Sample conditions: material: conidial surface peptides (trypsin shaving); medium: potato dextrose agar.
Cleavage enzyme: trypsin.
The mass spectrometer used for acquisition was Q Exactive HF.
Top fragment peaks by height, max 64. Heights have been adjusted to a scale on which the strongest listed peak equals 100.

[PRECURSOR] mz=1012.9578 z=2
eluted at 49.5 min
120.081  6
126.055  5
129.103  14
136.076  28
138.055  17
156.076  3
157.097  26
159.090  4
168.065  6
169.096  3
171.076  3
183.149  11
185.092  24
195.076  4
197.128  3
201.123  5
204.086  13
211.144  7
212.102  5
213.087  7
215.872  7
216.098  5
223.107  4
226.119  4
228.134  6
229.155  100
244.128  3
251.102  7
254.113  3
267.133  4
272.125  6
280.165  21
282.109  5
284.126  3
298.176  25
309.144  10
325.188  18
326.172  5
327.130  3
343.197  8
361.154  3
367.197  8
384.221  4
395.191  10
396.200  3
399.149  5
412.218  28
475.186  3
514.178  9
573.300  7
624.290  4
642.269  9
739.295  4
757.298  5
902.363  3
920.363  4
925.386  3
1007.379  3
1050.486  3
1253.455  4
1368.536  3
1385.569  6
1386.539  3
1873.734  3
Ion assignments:
ion	m/z
y2 +PL	229.155
y3 +N	343.197
b2 +SP	185.092
b3 +L	298.176
b4 +N	412.218
b6 +PD	624.290
b9 +ADD	925.386
y2-H2O	211.144
y3-H2O	325.188
y3-NH3	326.172
b3-H2O	280.165
b4-NH3	395.191
a2	157.097
a4	384.221
int NP	212.102
int PD	213.087
int TN	216.098
int YS-CO	223.107
int LN	228.134
int DK	244.128
int YS	251.102
int NPD	327.130
int PDAD	399.149
int PDADD	514.178
int PDADDK	642.269
Y immonium	136.076
Peptide matches: {"SPLNPDADDKDYSYTNPL": 0.90}
Modifications: none; Theoretical neutral mass: 2023.9011 Da; Cleavages seen: 7 of 17; Neutral mass: 2023.901 Da; Peptide ends: one end was not made by the enzyme; Order not shown by the fragments: S1-P2, P5-D6, A7-D9, K10-T15, P17-L18